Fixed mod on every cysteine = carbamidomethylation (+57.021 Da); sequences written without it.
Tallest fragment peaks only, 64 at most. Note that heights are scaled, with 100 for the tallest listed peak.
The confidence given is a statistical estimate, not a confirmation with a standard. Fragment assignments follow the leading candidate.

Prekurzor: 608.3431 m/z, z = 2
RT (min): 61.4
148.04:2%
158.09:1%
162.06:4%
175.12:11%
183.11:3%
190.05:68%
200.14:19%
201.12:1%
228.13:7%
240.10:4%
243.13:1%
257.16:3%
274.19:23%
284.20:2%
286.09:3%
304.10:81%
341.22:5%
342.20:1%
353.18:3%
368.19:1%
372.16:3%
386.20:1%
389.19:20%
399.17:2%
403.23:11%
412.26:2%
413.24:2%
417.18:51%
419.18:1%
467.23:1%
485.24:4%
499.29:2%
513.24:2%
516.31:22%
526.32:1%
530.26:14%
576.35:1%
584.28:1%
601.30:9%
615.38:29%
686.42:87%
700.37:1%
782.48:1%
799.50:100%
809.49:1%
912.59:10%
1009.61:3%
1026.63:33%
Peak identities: 158.09 y1-NH3, 162.06 a1, 175.12 y1, 190.05 b1, 200.14 internal-NL-CO, 228.13 internal-NL, 240.10 b2-CH4SO, 243.13 internal-LE, 257.16 y2-NH3, 274.19 y2, 284.20 internal-LAV, 286.09 b2-H2O, 304.10 b2, 341.22 internal-NLL, 342.20 internal-VLE, 353.18 b3-CH4SO, 386.20 y3-NH3, 389.19 a3, 399.17 b3-H2O, 403.23 y3, 412.26 internal-NLLA, 417.18 b3, 499.29 y4-NH3, 513.24 b4-NH3, 516.31 y4, 530.26 b4, 576.35 prec-CH4SO++, 584.28 b5-NH3, 601.30 b5, 615.38 y5, 686.42 y6, 700.37 b6, 782.48 y7-NH3, 799.50 y7, 912.59 y8, 1009.61 y9-NH3, 1026.63 y9
What it could be:
1. [Acetyl]-M[Oxidation]NLLAVLEVR	confident
Chemical formula: C53H94N14O16S
Theoretical neutral mass: 1214.6693 Da
Explained intensity: 97%
Bonds covered: 9 of 9
Species: Homo sapiens
Neutral mass: 1214.672 Da
Order not shown by the fragments: none

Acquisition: Sample organism: Homo sapiens. MS/MS fragmentation: HCD.